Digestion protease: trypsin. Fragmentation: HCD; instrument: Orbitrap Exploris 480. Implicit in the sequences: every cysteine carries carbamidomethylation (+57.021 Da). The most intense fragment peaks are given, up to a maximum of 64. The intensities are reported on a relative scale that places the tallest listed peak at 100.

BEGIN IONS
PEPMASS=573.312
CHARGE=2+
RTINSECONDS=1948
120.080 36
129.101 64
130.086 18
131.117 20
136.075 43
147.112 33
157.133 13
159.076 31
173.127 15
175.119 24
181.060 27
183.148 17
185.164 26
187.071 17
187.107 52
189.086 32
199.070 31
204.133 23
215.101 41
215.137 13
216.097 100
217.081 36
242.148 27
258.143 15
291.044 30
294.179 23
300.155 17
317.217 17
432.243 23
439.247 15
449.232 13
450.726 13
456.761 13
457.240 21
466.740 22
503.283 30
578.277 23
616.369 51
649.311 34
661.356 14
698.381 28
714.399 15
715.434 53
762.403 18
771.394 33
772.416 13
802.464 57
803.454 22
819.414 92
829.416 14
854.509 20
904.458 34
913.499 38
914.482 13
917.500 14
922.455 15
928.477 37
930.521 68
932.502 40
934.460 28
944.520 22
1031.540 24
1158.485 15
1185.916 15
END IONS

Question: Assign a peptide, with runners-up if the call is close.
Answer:
#1 SQQSVIADLGK (0.99)

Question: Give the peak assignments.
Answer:
129.101 y1-H2O
130.086 y1-NH3
147.112 y1
187.107 y2-NH3
199.070 b2-NH3
204.133 y2
216.097 b2
300.155 internal IAD
317.217 y3
432.243 y4
456.761 y9-H2O^2
503.283 y5
616.369 y6
715.434 y7
802.464 y8
913.499 y9-NH3
930.521 y9

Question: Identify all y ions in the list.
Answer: y1, y2, y3, y4, y5, y6, y7, y8 and y9.

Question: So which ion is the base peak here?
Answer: For m/z 216.097, the assignment is b2: the first 2 residues (SQ), charge 1+.

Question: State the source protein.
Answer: Protein lon-8 (lon-8, G5EGH7), residues 26 to 36.

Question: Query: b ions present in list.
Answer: b2.